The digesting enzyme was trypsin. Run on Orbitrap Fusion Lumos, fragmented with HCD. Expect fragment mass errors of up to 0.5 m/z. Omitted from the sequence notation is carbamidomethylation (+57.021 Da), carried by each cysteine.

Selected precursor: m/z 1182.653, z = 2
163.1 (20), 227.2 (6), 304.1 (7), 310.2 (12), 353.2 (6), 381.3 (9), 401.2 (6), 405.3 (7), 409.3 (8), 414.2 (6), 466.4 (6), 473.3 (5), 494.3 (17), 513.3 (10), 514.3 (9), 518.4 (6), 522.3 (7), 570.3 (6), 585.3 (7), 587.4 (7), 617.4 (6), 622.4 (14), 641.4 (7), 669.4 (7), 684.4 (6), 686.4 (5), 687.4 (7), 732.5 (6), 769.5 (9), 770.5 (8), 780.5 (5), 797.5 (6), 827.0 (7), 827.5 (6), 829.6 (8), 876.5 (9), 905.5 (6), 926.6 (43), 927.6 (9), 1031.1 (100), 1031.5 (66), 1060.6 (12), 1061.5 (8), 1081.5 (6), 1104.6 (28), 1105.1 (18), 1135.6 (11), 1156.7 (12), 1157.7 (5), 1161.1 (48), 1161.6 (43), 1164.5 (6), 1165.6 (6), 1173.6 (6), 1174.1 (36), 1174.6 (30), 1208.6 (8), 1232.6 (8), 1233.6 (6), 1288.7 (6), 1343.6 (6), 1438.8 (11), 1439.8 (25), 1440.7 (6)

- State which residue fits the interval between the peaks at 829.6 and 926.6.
  The peaks are 97.0 apart, matching proline (P) with residue mass 97.1.

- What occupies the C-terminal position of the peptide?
  K, lysine.

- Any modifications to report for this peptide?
  Yes. Modification entry: carbamylation on the N-terminus.

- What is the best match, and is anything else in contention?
  * (carb)-LFPPWIKPADTEPPPLLVYK (good)

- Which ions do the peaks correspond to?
  1031.1 [y(18) 2+] | 926.6 [y(8)] | 1174.6 [precursor-NH3 2+] | 1104.6 [y(19) 2+] | 1439.8 [y(13)] | 310.2 [y(2)] | 1156.7 [y(10)] | 1438.8 [b(12)] | 927.6 [y(8) iso1] | 769.5 [a(6)] | 829.6 [y(7)] | 1208.6 [b(10)] | 409.3 [y(3)] | 304.1 [b(2)] | 522.3 [y(4)] | 617.4 [y(5)-H2O] | 797.5 [b(6)] | 401.2 [b(3)] | 1173.6 [precursor-H2O 2+] | 732.5 [y(6)] | 1440.7 [y(13) iso1] | 684.4 [b(5)] | 1157.7 [y(10) iso1] | 780.5 [b(6)-NH3]

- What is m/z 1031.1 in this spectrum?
  Ion: y(18) 2+. m/z: 1031.1. Corresponds to the last 18 residues (PPWIKPADTEPPPLLVYK), charge 2+.

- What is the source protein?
  Pre-mRNA-processing-splicing factor 8 (PRPF8, Q6P2Q9), residues 935 to 954.